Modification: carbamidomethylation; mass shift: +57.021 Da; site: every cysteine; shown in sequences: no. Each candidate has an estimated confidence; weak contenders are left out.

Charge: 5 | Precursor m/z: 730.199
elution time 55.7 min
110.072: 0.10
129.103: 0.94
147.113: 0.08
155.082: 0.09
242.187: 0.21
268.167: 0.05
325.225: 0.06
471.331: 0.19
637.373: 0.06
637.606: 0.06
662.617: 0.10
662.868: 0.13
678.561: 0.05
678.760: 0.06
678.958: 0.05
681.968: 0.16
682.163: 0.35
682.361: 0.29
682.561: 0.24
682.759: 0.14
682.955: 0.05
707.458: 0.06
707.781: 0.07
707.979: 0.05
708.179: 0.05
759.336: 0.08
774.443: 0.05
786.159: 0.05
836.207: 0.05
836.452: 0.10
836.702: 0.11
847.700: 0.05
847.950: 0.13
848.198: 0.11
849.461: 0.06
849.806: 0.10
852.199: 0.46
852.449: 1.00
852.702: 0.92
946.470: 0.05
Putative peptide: IKPGISAM[Oxidation]ADTPEHASDYLRPLLSFAAAHVPVKK
Posterior probability: 60%
Matched peaks: 147.113 (y_1) | 471.331 (y_4) | 707.458 (y_6) | 242.187 (b_2) | 129.103 (y_1-H2O) | 110.072 (imm. H)

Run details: Species sampled: Homo sapiens. The protease used was trypsin. Ion dissociation was performed by HCD.